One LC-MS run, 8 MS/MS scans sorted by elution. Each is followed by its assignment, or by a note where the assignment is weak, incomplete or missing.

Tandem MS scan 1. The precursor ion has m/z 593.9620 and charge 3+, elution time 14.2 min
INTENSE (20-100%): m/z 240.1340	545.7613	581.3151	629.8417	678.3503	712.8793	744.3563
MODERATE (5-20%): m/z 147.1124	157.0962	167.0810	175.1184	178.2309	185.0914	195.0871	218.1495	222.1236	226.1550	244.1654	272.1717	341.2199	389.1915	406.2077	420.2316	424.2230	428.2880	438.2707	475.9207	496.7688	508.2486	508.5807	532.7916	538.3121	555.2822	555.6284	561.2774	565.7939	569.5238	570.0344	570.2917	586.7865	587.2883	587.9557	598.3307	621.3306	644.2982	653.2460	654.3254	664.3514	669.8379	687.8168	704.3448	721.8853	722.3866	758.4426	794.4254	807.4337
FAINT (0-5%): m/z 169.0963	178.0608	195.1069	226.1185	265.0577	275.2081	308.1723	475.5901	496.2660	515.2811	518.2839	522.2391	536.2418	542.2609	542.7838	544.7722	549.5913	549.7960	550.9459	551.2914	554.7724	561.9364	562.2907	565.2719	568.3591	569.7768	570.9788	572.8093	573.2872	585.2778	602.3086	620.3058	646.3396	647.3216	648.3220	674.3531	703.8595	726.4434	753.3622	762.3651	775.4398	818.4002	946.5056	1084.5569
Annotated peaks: {"175.1184": "y(1)", "794.4254": "y(7)", "532.7916": "y(10)^2", "581.3151": "y(11)^2", "629.8417": "y(12)^2", "508.2486": "y(14)^3", "550.9459": "y(15)^3", "572.8093": "y(11)-NH3^2", "621.3306": "y(12)-NH3^2", "664.3514": "y(13)-H3PO4^2", "704.3448": "y(13)-H2O^2", "712.8793": "y(14)-H3PO4^2", "753.3622": "y(14)-NH3^2", "240.1340": "b(2)-H2O", "169.0963": "b(3)-H2O^2", "424.2230": "b(4)-H3PO4", "587.9557": "p-H2O^3", "508.5807": "y(14)^3+i"}
Proposed sequence: EKPS[Phospho]PPGGRPGLSQHR
Posterior probability: 0.99
Mods: phosphorylation on S4
Matched intensity: 37%
Bonds covered: 7 of 15
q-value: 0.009
Protein match: Adhesion G protein-coupled receptor B2 (Adgrb2, Q8CGM1)
Organism: Mus musculus

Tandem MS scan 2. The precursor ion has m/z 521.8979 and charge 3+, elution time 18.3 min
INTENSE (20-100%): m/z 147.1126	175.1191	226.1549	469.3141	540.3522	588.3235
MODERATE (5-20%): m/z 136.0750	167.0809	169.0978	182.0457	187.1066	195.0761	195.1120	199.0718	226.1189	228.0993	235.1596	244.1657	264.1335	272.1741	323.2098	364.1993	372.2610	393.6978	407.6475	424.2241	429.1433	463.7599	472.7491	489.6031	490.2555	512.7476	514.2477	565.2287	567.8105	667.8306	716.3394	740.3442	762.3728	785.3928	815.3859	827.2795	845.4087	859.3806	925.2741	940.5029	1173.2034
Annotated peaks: {"147.1126": "y(1)", "372.2610": "y(3)", "469.3141": "y(4)", "235.1596": "y(4)^2", "540.3522": "y(5)", "940.5029": "y(9)", "567.8105": "y(11)^2", "925.2741": "b(8)", "199.0718": "b(2)-CH4SO", "429.1433": "b(4)-H3PO4", "827.2795": "b(8)-H3PO4", "323.2098": "internal PPK"}
Proposed sequence: DM[Oxidation]S[Phospho]PPEGDVAPPKK
Posterior probability: 0.98
Mods: oxidation on M2 and phosphorylation on S3
Matched intensity: 41%
Bonds covered: 7 of 13
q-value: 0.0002
Protein match: Capping protein inhibiting regulator of actin like (Cracdl, E9Q3M9)
Organism: Mus musculus

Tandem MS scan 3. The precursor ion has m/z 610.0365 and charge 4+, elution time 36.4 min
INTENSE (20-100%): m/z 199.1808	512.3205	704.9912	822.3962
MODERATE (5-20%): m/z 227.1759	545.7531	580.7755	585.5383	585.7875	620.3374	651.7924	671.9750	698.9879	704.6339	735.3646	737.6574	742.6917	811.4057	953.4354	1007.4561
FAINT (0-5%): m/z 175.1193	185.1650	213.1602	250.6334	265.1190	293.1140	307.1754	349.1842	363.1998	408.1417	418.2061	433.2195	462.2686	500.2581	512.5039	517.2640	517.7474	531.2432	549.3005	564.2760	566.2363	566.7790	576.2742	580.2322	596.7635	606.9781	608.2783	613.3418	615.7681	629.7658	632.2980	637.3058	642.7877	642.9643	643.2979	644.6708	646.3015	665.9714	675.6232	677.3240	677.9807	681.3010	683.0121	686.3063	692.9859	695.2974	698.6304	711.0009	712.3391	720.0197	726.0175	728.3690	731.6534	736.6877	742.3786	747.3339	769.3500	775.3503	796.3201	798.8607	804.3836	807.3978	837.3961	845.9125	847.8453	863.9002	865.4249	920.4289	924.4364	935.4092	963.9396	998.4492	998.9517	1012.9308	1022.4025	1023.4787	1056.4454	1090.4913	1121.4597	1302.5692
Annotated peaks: {"175.1193": "y(1)", "349.1842": "y(3)", "462.2686": "y(4)", "549.3005": "y(5)", "620.3374": "y(6)", "735.3646": "y(7)", "822.3962": "y(8)", "953.4354": "y(9)", "1090.4913": "y(10)", "545.7531": "y(10)^2", "1302.5692": "y(12)", "651.7924": "y(12)^2", "847.8453": "y(15)^2", "1012.9308": "y(18)^2", "675.6232": "y(18)^3", "1056.4454": "y(19)^2", "704.6339": "y(19)^3", "737.6574": "y(20)^3", "775.3503": "y(21)^3", "227.1759": "b(2)", "804.3836": "y(8)-H2O", "642.7877": "y(12)-H2O^2", "686.3063": "y(13)-H3PO4^2", "798.8607": "y(15)-H3PO4^2", "920.4289": "y(17)-H3PO4^2", "963.9396": "y(18)-H3PO4^2", "1007.4561": "y(19)-H3PO4^2", "199.1808": "a(2)", "585.5383": "p-H3PO4^4", "418.2061": "internal SSSR", "585.7875": "p-H3PO4^4+i"}
Proposed sequence: ILVSSSRPQS[Phospho]PDHMSDASISSR
Posterior probability: 0.98
Mods: phosphorylation on S10
Matched intensity: 40%
Bonds covered: 15 of 21
Protein match: Capping protein inhibiting regulator of actin like (Cracdl, E9Q3M9)
Organism: Mus musculus

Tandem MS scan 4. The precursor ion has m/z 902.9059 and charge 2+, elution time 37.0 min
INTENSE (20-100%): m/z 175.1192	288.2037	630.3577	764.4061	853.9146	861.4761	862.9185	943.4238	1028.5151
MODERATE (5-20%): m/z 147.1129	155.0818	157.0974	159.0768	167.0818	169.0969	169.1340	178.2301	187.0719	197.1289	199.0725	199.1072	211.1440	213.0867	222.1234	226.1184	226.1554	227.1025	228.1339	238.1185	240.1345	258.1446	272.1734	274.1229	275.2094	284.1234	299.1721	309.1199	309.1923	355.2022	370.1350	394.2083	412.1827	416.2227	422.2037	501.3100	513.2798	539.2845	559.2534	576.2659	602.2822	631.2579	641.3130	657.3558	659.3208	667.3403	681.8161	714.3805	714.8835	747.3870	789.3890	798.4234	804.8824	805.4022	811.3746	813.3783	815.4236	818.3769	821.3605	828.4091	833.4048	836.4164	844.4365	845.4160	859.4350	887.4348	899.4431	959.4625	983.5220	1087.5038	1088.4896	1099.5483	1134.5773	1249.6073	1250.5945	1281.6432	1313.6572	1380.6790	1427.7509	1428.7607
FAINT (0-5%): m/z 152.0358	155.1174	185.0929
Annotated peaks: {"175.1192": "y(1)", "416.2227": "y(4)", "513.2798": "y(5)", "667.3403": "y(7)", "764.4061": "y(8)", "1087.5038": "y(10)", "274.1229": "b(2)", "631.2579": "b(5)", "747.3870": "y(8)-NH3", "943.4238": "b(8)-H3PO4", "853.9146": "p-H3PO4^2"}
Proposed sequence: LC[Carbamidomethyl]WNGSRS[Phospho]PPGPPGSR
Posterior probability: 0.95
Mods: carbamidomethylation on C2 and phosphorylation on S8
Matched intensity: 25%
Bonds covered: 8 of 15
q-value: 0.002
Protein match: Guanylate cyclase soluble subunit alpha-2 (Gucy1a2, F8VQK3)
Organism: Mus musculus

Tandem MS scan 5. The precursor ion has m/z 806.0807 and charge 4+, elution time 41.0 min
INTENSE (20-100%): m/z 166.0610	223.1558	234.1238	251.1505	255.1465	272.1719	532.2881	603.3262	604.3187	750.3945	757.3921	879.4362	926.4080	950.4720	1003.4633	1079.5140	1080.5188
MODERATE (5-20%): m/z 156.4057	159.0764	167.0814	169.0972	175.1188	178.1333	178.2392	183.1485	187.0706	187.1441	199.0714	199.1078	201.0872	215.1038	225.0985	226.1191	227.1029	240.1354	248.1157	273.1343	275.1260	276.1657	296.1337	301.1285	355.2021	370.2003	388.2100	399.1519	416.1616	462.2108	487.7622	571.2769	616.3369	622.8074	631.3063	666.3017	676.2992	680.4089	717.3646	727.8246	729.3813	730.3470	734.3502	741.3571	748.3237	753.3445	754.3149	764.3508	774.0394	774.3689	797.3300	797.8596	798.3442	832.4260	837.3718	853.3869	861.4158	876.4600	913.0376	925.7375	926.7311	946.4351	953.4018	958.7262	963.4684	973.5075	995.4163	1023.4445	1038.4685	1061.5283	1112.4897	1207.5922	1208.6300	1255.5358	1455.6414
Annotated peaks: {"175.1188": "y(1)", "272.1719": "y(2)", "532.2881": "y(4)", "603.3262": "y(5)", "750.3945": "y(6)", "879.4362": "y(7)", "950.4720": "y(8)", "1079.5140": "y(9)", "717.3646": "y(12)^2", "251.1505": "b(2)", "388.2100": "b(3)", "666.3017": "b(5)", "1038.4685": "b(8)", "255.1465": "y(2)-NH3", "861.4158": "y(7)-H2O", "370.2003": "b(3)-H2O", "223.1558": "a(2)", "159.0764": "internal GE-CO", "169.0972": "internal AP", "187.0706": "internal GE", "199.1078": "internal PE-CO", "201.0872": "internal EA", "227.1029": "internal PE", "273.1343": "internal HY-CO", "275.1260": "internal HH", "301.1285": "internal HY", "1080.5188": "y(9)+i"}
Proposed sequence: LHHYDERSDGES[Phospho]DS[Phospho]PEKEAEFAPYPR
Posterior probability: 0.65
Close rivals: LHHYDERS[Phospho]DGESDS[Phospho]PEKEAEFAPYPR (confidence 0.20); LHHYDERS[Phospho]DGES[Phospho]DSPEKEAEFAPYPR (confidence 0.10)
The site of the modification is ambiguous.
Protein match: Amyloid-beta A4 precursor protein-binding family A member 1 (Apba1, B2RUJ5)
Organism: Mus musculus

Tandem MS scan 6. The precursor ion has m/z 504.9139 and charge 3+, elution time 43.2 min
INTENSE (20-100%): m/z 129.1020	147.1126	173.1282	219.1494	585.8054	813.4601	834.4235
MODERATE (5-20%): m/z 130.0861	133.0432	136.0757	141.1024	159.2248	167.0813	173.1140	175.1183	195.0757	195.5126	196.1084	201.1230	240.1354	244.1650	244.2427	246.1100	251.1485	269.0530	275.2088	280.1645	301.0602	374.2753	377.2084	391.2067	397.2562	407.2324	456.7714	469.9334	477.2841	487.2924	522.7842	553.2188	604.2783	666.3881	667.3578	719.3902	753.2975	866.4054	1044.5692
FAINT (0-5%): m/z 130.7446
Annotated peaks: {"147.1126": "y(1)", "275.2088": "y(2)", "374.2753": "y(3)", "719.3902": "y(6)", "834.4235": "y(7)", "1044.5692": "y(9)", "522.7842": "y(9)^2", "201.1230": "b(2)", "129.1020": "y(1)-H2O", "130.0861": "y(1)-NH3", "173.1282": "a(2)"}
Proposed sequence: SLTS[Phospho]PLDDTEVKK
Posterior probability: 0.80
Close rivals: SLT[Phospho]SPLDDTEVKK (confidence 0.15)
The site of the modification is ambiguous.
Protein match: Vesicle-associated membrane protein-associated protein B (Vapb, Q9QY76)
Organism: Mus musculus

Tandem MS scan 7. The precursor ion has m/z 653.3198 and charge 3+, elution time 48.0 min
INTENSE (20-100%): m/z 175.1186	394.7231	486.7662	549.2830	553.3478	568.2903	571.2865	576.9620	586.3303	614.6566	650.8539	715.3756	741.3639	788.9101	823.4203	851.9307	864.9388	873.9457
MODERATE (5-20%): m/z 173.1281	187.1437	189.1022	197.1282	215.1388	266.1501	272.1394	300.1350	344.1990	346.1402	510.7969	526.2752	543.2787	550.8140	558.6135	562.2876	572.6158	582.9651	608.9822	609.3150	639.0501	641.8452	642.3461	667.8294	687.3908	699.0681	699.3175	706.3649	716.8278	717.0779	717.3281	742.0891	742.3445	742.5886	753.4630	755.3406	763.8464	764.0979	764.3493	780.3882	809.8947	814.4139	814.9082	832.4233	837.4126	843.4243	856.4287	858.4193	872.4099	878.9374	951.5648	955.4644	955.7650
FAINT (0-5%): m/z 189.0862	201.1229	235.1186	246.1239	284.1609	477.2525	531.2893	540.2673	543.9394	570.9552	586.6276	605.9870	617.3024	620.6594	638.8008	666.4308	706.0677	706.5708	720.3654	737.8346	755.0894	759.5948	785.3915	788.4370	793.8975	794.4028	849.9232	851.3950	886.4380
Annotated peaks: {"175.1186": "y(1)", "531.2893": "y(4)", "266.1501": "y(4)^2", "687.3908": "y(5)", "344.1990": "y(5)^2", "486.7662": "y(8)^2", "550.8140": "y(9)^2", "586.3303": "y(10)^2", "650.8539": "y(11)^2", "715.3756": "y(12)^2", "788.9101": "y(13)^2", "526.2752": "y(13)^3", "872.4099": "y(14)^2", "215.1388": "b(2)", "785.3915": "y(6)-NH3", "641.8452": "y(11)-H2O^2", "642.3461": "y(11)-NH3^2", "706.3649": "y(12)-H2O^2", "823.4203": "y(14)-H3PO4^2", "873.9457": "y(15)-H3PO4^2", "197.1282": "b(2)-H2O", "284.1609": "b(3)-H3PO4", "843.4243": "b(15)-H3PO4^2", "187.1437": "a(2)", "620.6594": "p-H3PO4^3"}
Proposed sequence: ITS[Phospho]FEEAKGLDRINER
Posterior probability: 0.99
Mods: phosphorylation on S3
Matched intensity: 37%
Bonds covered: 10 of 15
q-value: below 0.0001
Protein match: Protein phosphatase 3 catalytic subunit alpha (Ppp3ca, P63328)
Organism: Mus musculus

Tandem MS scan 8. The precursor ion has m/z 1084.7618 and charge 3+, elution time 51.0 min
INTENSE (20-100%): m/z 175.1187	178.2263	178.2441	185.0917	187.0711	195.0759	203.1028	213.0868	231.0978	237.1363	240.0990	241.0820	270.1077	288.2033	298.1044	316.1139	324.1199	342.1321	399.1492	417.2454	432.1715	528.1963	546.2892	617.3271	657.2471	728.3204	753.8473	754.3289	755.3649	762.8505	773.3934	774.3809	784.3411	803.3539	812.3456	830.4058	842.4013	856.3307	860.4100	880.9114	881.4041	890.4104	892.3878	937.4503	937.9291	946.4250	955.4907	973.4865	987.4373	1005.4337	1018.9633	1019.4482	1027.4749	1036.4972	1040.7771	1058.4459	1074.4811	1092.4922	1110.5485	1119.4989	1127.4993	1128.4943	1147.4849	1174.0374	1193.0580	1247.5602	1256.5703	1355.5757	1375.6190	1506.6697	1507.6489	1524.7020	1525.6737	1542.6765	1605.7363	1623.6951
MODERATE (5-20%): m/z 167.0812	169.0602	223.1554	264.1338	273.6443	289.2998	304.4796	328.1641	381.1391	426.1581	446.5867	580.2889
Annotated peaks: {"175.1187": "y(1)", "288.2033": "y(2)", "417.2454": "y(3)", "546.2892": "y(4)", "273.6443": "y(4)^2", "617.3271": "y(5)", "231.0978": "b(2)", "860.4100": "y(8)-H3PO4", "973.4865": "y(9)-H3PO4", "1110.5485": "y(10)-H3PO4", "213.0868": "b(2)-H2O", "342.1321": "b(3)-H2O", "399.1492": "b(4)-H2O", "528.1963": "b(5)-H2O", "856.3307": "b(8)-H2O", "203.1028": "a(2)", "298.1044": "internal EGE-H2O", "316.1139": "internal EGE", "328.1641": "internal QAQ", "426.1581": "internal C[Carbamidomethyl]QH"}
Proposed sequence: ETEGEEQAQY[Phospho]MHVGSC[Carbamidomethyl]QHLSS[Phospho]SAEELR
Posterior probability: 0.30
Close rivals: ETEGEEQAQY[Phospho]MHVGSC[Carbamidomethyl]QHLSSS[Phospho]AEELR (confidence 0.20); ETEGEEQAQYMHVGS[Phospho]C[Carbamidomethyl]QHLSS[Phospho]SAEELR (confidence 0.10); ETEGEEQAQY[Phospho]MHVGSC[Carbamidomethyl]QHLS[Phospho]SSAEELR (confidence 0.10)
The site of the modification is ambiguous.

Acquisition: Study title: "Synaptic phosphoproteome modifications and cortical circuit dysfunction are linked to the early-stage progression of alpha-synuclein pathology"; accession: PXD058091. The origin of the sample is Mus musculus. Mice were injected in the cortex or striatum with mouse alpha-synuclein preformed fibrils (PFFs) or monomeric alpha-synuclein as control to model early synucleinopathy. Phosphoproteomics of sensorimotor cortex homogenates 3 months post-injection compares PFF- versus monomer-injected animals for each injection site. Cleaved with trypsin. The peptide ions were fragmented by HCD; the mass spectrometer was Orbitrap Fusion Lumos.